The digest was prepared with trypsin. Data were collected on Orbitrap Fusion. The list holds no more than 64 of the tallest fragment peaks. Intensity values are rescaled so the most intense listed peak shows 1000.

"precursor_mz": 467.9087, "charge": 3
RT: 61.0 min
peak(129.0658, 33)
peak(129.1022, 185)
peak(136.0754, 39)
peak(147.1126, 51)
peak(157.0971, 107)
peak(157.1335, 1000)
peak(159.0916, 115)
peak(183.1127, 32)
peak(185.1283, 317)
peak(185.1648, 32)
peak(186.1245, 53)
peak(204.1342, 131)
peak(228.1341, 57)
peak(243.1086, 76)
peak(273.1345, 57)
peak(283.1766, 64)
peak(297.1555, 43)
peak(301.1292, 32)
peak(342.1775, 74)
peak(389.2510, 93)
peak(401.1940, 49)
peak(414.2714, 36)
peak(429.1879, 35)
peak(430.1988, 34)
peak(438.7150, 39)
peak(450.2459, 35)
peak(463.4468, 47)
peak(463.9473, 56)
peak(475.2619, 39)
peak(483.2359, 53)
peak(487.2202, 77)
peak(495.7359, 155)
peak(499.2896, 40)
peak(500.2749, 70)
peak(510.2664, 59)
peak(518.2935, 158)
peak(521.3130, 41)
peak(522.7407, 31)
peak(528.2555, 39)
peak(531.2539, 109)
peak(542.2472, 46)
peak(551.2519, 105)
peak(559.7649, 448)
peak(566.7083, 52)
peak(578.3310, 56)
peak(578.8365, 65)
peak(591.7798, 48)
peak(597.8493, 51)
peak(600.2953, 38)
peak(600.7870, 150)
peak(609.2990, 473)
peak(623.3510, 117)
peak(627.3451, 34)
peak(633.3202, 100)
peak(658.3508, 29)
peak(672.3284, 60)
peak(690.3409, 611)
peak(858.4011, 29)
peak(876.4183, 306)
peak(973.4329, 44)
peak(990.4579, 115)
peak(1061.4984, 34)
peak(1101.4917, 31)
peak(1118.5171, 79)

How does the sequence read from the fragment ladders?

Precursor (3+) at m/z 467.9087: neutral mass 1400.704 Da.

y series, C-terminal residue first, counted from water plus a proton (19.018):
y1 147.1126: +128.0948 = K
y2 204.1342: +57.0216 = G
y4 389.2510: +185.1168 = perhaps G + K (order unknown)
y5 518.2935: +129.0425 = E
y6 633.3202: +115.0267 = D
y7 690.3409: +57.0207 = G
y8 876.4183: +186.0774 = W
y9 990.4579: +114.0396 = N
y10 1061.4984: +71.0405 = A
y11 1118.5171: +57.0187 = G
Step from the final y ion to the whole peptide (MH+): 283.19 = an unread stretch

What the steps support is [283.19 Da]GANWGDE[185.1168 Da]GK; they leave the rest open.

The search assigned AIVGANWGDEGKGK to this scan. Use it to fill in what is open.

283.19: AIV, 283.190 by calculation
185.1168: GK, 185.116 by calculation
Whole peptide: calculated 1400.705 Da, measured 1400.704.

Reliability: 99%
Marked peaks: 129.0658 = internal-GA, 129.1022 = y1-H2O+, 147.1126 = y1+, 157.0971 = internal-VG, 157.1335 = a2+, 159.0916 = W immonium, 185.1283 = b2+, 186.1245 = y2-H2O+, 204.1342 = y2+, 228.1341 = internal-VGA, 243.1086 = internal-GAN, 273.1345 = internal-NW-CO, 301.1292 = internal-NW, 342.1775 = internal-VGAN, 389.2510 = y4+, 429.1879 = internal-GANW, 430.1988 = y8-NH3++, 438.7150 = y8++, 487.2202 = y9-NH3++, 495.7359 = y9++, 518.2935 = y5+, 522.7407 = y10-NH3++, 531.2539 = y10++, 551.2519 = y11-NH3++, 559.7649 = y11++, 600.2953 = y12-H2O++, 600.7870 = y12-NH3++, 609.2990 = y12++, 633.3202 = y6+, 672.3284 = y7-H2O+, 690.3409 = y7+, 876.4183 = y8+, 973.4329 = y9-NH3+, 990.4579 = y9+, 1061.4984 = y10+, 1101.4917 = y11-NH3+, 1118.5171 = y11+